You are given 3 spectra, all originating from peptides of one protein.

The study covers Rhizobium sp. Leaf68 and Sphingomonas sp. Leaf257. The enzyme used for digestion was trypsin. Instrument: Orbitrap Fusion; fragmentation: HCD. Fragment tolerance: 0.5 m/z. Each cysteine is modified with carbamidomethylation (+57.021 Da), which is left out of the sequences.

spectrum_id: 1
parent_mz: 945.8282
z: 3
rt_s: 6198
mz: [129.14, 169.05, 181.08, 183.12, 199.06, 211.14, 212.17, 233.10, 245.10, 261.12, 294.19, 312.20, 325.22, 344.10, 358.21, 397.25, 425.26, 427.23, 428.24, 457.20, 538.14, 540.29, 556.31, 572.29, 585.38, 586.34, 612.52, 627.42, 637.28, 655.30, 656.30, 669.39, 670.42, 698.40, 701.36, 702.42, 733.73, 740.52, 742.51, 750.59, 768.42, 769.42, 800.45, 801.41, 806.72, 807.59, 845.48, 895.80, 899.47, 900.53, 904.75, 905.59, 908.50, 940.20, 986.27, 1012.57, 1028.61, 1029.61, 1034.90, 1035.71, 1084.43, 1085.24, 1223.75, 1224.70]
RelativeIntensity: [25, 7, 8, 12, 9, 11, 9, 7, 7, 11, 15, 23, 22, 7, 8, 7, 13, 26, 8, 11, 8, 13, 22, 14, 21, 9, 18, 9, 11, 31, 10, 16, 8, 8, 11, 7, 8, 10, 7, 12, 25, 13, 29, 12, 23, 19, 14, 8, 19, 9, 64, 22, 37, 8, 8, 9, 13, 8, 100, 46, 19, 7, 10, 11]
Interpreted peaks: a2 at 183.12 | b2 at 211.14 | y2-NH3 at 245.10 | b3-H2O at 294.19 | b3 at 312.20 | a4 at 397.25 | y3 or b4 at 425.26 | y13^3 at 538.14 | b5 at 540.29 | y4 at 572.29 | y10^2 at 612.52 | b6 at 669.39 | b6+i at 670.42 | y5 at 701.36 | y5+i at 702.42 | b7 at 768.42 | b7+i at 769.42 | y6 at 800.45 | y6+i at 801.41 | y13^2 or b14^2 at 806.72 | y7 at 899.47 | y7+i at 900.53 | y15^2 at 904.75 | y23^3 at 908.50 | y16^2 at 986.27 | y8 at 1012.57 | b9 at 1028.61 | b9+i at 1029.61 | y17^2 at 1034.90 | y18^2 at 1084.43 | y10 at 1223.75 | b11 at 1224.70
Shortlist: {"IPTLDEVPYPVKMEPNLVVEFYSR": 0.99}

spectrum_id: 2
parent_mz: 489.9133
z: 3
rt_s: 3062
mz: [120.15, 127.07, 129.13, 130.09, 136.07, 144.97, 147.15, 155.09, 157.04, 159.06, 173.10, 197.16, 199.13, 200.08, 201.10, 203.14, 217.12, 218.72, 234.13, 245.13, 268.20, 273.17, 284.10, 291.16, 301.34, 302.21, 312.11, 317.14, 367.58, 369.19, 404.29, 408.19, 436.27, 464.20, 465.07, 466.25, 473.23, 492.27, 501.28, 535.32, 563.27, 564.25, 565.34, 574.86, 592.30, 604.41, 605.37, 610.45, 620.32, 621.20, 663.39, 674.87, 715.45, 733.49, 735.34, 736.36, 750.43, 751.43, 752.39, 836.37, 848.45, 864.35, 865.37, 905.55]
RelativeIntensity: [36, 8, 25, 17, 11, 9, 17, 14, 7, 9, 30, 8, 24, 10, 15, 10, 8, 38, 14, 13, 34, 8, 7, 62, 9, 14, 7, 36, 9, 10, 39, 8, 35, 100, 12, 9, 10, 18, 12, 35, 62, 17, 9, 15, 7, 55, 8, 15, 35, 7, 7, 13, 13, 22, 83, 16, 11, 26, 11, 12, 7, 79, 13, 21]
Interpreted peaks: imm. F at 120.15 | a1 or y1-H2O at 129.13 | y1 at 147.15 | b2^2 at 159.06 | y2-NH3 at 217.12 | y2 at 234.13 | y3-H2O at 273.17 | y3 at 291.16 | b2 at 317.14 | y4 at 404.29 | a3 at 436.27 | b3 at 464.20 | b3+i at 465.07 | a4 at 535.32 | b4 at 563.27 | b4+i at 564.25 | a5 at 592.30 | y6 at 604.41 | y6+i at 605.37 | b5 at 620.32 | b5+i at 621.20 | y7-H2O at 715.45 | y7 at 733.49 | b6 at 735.34 | b6+i at 736.36 | y8 at 848.45 | b7 at 864.35 | b7+i at 865.37 | y9 at 905.55
Shortlist: {"RCFVGDEISLGSK": 0.99}

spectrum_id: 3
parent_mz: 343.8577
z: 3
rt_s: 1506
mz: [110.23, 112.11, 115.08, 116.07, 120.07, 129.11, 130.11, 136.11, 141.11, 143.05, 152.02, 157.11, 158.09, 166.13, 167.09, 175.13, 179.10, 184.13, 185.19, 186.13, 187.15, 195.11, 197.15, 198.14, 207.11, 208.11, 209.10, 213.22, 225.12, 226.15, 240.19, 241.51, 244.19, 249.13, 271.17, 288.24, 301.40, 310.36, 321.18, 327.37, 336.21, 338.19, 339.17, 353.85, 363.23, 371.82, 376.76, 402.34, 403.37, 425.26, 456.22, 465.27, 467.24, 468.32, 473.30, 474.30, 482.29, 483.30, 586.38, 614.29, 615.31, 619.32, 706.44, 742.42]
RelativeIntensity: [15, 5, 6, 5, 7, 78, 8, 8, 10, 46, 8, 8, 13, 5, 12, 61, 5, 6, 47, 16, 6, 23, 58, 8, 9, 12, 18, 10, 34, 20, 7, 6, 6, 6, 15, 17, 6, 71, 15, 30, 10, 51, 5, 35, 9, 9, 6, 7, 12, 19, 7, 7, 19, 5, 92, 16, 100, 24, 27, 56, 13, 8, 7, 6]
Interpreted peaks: imm. H at 110.23 | b1 at 112.11 | y1-H2O at 157.11 | y1-NH3 at 158.09 | y1 at 175.13 | a2 at 197.15 | b2-H2O or y5^3 at 207.11 | b2-NH3 at 208.11 | y3^2 at 213.22 | b2 at 225.12 | y2-NH3 at 271.17 | y2 at 288.24 | y5^2 at 310.36 | p-H2O^3 at 338.19 | y6^2 at 353.85 | b7^2 at 371.82 | y7^2 at 403.37 | y3 at 425.26 | y4-NH3 at 465.27 | y4 at 482.29 | y4+i at 483.30 | y5 at 619.32 | y6 at 706.44 | b7 at 742.42
Shortlist: {"(-17.03)-QLVSHGHIR": 0.99}

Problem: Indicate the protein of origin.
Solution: 30S ribosomal protein S4 (rpsD, A0ABU5LT24, Sphingomonas sanguinis).

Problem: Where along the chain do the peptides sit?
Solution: QLVSHGHIR (114-122), RCFVGDEISLGSK (134-146), IPTLDEVPYPVKMEPNLVVEFYSR (181-204).

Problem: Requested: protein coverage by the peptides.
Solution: 23% of the protein: 46 of 204 residues.